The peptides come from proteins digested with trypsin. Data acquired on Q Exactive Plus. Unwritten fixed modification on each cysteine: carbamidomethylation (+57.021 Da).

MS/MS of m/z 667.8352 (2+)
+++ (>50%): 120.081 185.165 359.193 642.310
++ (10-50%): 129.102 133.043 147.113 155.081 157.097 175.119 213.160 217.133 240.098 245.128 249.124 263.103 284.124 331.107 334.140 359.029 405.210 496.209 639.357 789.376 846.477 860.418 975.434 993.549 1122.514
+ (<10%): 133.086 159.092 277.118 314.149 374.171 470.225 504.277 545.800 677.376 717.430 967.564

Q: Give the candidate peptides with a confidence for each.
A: IVFDAFPGEPDK (high)

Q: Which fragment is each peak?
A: y1 = 147.113, y3 = 359.193, y6 = 642.310, y7 = 789.376, y8 = 860.418, y9 = 975.434, y10 = 1122.514, b2 = 213.160, y1-18 = 129.102, y4-18 = 470.225, a2 = 185.165, int. PG = 155.081, int. FP-28 = 217.133, int. FP = 245.128, int. FD = 263.103, int. PGE = 284.124, int. FDA = 334.140, F immonium = 120.081

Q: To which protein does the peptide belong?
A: Aminoacyl tRNA synthetase complex interacting multifunctional protein 1 (AIMP1, A0A8C0TB88), residues 260 to 271.